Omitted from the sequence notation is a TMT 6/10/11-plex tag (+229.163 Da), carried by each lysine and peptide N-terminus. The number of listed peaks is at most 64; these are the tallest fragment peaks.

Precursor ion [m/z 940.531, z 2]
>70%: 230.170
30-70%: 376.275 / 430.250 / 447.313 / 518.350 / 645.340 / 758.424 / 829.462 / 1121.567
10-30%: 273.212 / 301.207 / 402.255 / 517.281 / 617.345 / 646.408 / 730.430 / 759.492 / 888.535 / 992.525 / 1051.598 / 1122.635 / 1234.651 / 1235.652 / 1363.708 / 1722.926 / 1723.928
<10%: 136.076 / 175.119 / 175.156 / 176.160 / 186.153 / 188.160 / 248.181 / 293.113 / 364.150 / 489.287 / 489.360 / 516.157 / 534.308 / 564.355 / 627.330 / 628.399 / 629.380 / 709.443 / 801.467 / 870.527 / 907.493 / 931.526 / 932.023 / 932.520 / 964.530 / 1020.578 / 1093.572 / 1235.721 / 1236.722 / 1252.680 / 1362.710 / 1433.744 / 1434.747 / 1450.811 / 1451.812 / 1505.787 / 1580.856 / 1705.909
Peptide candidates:
- AESQLAYELQAAK (confidence 99%)
Elemental formula: C78[13C]8H140N18[15N]2O26
Theoretical neutral mass: 1879.0457 Da
Share of listed intensity explained: 88%
Backbone bonds with an ion: 12 of 12
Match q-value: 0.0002
Neutral mass: 1879.047 Da
Order not fixed by the main ion series: none
Identified fragments: 230.17 (cleaved tag), 645.34 (b4), 376.28 (y1), 829.46 (b6), 758.42 (b5), 430.25 (b2), 447.31 (y2), 518.35 (y3), 1121.57 (b8), 759.49 (y5), 992.53 (b7), 301.21 (b1), 517.28 (b3), 617.35 (a4), 646.41 (y4), 1051.60 (y7), 1122.64 (y8), 273.21 (a1), 888.54 (y6), 402.26 (a2), 730.43 (a5), 1235.65 (b9+i), 1234.65 (b9), 1363.71 (b10+i), 932.52 (precursor-17^2+i), 1362.71 (b10), 489.29 (a3), 136.08 (immonium Y), 932.02 (precursor-17^2), 627.33 (b4-18), 964.53 (a7), 1434.75 (b11+i), 629.38 (y4-17), 293.11 (YE internal), 1235.72 (y9), 1451.81 (y11+i), 1093.57 (a8), 801.47 (a6), 1433.74 (b11), 364.15 (AYE internal), 1450.81 (y11), 870.53 (y6-18), 628.40 (y4-18), 931.53 (precursor-18^2)

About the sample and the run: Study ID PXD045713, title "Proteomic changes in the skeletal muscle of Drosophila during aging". Taxonomy: Drosophila melanogaster. Sample details: run type: fraction series; strain: w1118; material: thorax (skeletal muscle), male; mixed conditions: age 1 week and 8 weeks; fraction: 13. Digested with trypsin. Peptides were fragmented with HCD and the spectra were recorded on Orbitrap Fusion.